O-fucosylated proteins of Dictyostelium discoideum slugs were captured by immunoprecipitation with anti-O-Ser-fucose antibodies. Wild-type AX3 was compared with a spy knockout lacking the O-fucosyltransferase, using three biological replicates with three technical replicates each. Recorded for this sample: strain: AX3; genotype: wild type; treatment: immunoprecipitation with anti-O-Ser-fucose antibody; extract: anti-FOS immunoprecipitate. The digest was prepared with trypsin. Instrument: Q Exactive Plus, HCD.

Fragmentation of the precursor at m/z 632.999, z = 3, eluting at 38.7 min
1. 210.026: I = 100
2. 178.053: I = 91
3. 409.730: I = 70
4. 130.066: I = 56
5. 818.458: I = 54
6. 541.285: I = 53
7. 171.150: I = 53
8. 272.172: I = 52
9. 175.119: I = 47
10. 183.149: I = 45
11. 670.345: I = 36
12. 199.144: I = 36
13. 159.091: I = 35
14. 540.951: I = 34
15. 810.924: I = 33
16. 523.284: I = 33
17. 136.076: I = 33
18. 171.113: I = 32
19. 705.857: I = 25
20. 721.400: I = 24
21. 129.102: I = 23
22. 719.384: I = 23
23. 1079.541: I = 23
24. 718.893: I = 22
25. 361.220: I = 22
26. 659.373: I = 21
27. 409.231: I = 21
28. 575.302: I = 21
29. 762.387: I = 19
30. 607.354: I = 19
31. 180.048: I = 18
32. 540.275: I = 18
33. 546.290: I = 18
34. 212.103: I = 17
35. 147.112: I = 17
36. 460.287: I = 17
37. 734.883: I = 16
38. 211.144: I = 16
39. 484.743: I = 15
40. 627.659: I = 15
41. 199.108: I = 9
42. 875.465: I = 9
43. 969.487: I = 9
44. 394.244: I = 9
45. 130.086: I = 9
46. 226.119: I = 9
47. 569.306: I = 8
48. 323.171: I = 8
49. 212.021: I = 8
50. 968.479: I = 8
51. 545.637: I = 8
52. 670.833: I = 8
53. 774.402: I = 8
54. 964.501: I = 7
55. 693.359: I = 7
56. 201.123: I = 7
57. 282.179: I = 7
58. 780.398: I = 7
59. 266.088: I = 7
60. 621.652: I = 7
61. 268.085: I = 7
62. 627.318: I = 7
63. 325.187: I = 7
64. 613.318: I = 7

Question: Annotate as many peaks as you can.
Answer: y1 +R (175.12), y3 +SV (361.22), y4 +V (460.29), y5 +F (607.35), y6 +N (721.40), y7 +P (818.46), y7^2+ (409.73), b6 (693.36), b7 +S (780.40), b9 +LA (964.50), b10 +D (1079.54), b10^2+ (540.28), b7-H2O (762.39), b8-H2O (875.47), p-NH3^3+ (627.32)

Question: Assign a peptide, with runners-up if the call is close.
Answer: ELLHEASLADPNFVSVR
How sure: 99%